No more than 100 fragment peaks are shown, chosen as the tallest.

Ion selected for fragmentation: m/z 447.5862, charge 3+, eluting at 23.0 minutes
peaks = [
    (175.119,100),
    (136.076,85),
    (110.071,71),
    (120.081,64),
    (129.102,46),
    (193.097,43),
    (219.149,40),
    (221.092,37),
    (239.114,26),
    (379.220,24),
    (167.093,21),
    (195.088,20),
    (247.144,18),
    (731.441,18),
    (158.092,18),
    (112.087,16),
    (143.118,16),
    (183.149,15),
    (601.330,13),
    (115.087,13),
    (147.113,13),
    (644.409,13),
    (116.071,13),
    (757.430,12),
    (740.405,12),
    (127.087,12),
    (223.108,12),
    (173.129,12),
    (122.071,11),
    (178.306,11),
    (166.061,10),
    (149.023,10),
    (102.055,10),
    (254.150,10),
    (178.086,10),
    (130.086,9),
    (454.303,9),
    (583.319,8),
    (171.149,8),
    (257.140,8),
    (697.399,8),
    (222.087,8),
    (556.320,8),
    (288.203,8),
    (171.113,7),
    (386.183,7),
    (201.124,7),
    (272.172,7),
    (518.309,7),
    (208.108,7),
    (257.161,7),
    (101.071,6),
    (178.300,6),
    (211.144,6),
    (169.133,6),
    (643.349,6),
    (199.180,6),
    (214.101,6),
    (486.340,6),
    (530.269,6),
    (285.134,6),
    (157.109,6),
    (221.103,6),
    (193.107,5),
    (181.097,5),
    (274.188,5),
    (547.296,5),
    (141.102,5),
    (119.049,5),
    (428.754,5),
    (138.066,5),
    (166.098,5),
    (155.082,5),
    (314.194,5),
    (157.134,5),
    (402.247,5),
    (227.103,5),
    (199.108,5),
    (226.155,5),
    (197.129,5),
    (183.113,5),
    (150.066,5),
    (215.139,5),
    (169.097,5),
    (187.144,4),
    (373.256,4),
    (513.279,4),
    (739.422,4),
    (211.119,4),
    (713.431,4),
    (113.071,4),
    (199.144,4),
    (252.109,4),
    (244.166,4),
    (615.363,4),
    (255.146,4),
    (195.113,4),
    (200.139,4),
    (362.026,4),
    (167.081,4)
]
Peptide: THFVVPLSERR, secure
Precursor error: +0.5 ppm | Explained intensity: 34% | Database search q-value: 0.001 | Source protein: SMB domain-containing protein (O3P69_008958, A0AAW0TSH7) | Taxon: Scylla paramamosain | Precursor neutral mass: 1339.737 Da | Order taken from the database: T1-H2, P6-L7, S8-R10
Assignments: 102.055 = imm E, 110.071 = imm H, 112.087 = imm R-NH3, 120.081 = imm F, 157.109 = y1-H2O, 158.092 = y1-NH3, 175.119 = y1, 211.119 = a2, 221.103 = b2-H2O, 239.114 = b2, 314.194 = y2-NH3, 379.220 = y6²⁺, 386.183 = b3, 428.754 = y7²⁺, 530.269 = y4-NH3, 547.296 = y4, 583.319 = internal PLSER, 643.349 = y5-NH3, 739.422 = y6-H2O, 740.405 = y6-NH3, 757.430 = y6

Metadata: Material from Scylla paramamosain was analysed. The peptides result from digestion with trypsin. Mass spectrometer Orbitrap Fusion Lumos, fragmentation HCD.